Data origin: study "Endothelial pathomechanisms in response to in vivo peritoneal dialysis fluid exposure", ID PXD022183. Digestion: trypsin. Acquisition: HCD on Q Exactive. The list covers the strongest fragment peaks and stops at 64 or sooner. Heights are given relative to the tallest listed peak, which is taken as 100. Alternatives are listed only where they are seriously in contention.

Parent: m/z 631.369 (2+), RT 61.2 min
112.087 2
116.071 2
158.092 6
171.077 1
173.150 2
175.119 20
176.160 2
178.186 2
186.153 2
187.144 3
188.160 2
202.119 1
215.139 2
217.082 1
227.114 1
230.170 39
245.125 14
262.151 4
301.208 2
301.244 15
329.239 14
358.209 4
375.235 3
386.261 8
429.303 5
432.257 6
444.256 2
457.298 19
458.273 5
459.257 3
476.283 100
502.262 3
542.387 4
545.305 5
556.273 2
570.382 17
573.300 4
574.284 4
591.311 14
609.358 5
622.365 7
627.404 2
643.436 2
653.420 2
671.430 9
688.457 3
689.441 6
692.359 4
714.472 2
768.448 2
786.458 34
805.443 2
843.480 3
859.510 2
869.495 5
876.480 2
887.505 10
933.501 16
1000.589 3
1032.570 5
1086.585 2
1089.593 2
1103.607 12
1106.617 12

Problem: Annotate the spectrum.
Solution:
  112.087 immonium R-NH3
  158.092 y1-NH3
  175.119 y1
  187.144 internal LT-CO
  215.139 internal LT
  217.082 internal TN[Deamidated]
  230.170 tag ion
  245.125 y2-NH3
  262.151 y2
  301.244 a1
  329.239 b1
  358.209 y3-NH3
  375.235 y3
  386.261 b2
  429.303 a3
  457.298 b3
  458.273 y4-H2O
  459.257 y4-NH3
  476.283 y4
  542.387 a4
  570.382 b4
  573.300 y5-H2O
  574.284 y5-NH3
  591.311 y5
  622.365 parent-H2O 2+
  643.436 a5
  653.420 b5-H2O
  671.430 b5
  692.359 y6
  768.448 b6-H2O
  786.458 b6
  805.443 y7
  859.510 a7
  869.495 b7-H2O
  876.480 y8
  887.505 b7
  933.501 y9
  1000.589 b8

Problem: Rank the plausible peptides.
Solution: [TMT6plex]-VGALTN[Deamidated]TLSR - 0.99

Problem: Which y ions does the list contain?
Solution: y1, y2, y3, y4, y5, y6, y7, y8 and y9.

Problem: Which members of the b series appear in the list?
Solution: b1, b2, b3, b4, b5, b6, b7 and b8.